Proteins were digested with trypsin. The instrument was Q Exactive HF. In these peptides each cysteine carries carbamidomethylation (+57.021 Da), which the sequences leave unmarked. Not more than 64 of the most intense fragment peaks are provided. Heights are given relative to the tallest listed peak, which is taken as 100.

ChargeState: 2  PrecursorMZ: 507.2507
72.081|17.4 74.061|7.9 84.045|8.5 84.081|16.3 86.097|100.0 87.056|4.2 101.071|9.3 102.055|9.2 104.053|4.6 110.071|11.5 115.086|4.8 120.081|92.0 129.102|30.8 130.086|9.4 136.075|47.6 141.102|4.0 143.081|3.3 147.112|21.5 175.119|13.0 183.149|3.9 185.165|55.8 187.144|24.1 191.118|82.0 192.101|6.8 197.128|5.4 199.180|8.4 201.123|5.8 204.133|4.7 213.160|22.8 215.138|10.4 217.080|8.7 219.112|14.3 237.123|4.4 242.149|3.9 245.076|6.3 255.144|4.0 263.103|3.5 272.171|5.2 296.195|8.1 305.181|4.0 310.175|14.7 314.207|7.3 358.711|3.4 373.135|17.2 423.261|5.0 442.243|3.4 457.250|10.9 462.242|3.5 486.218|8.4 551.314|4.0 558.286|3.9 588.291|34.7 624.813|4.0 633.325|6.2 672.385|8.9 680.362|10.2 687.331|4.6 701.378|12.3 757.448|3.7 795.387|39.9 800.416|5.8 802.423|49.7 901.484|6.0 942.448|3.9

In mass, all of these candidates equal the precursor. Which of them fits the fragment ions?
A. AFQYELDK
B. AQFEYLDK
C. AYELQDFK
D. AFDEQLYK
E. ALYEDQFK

AFDEQLYK, labeled D. Count of matched b and y ions: 4 for A, 2 for B, 2 for C, 8 for D and 2 for E.

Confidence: secure, 99%
Fragment matches: {"Imm-E-H2O": 84.045, "Imm-K-NH3": 84.081, "Imm-L/I": 86.097, "Imm-Q": 101.071, "Imm-E": 102.055, "Imm-F": 120.081, "y1-H2O": 129.102, "y1-NH3": 130.086, "Imm-Y": 136.075, "y1": 147.112, "a2": 191.118, "internal-DE-CO": 217.080, "b2": 219.112, "internal-QL": 242.149, "internal-DE": 245.076, "internal-FD": 263.103, "y2": 310.175, "internal-DEQ": 373.135, "y3": 423.261, "internal-DEQL": 486.218, "y4": 551.314, "y5": 680.362, "y6": 795.387, "y7": 942.448}
Probably co-isolated: IVTIMANPR (2+, m/z 507.79): y1 175.119, b2 213.160, y2 272.171, b3 314.207, y4 457.250, y5 588.291, y6 701.378, y7 802.423, y8 901.484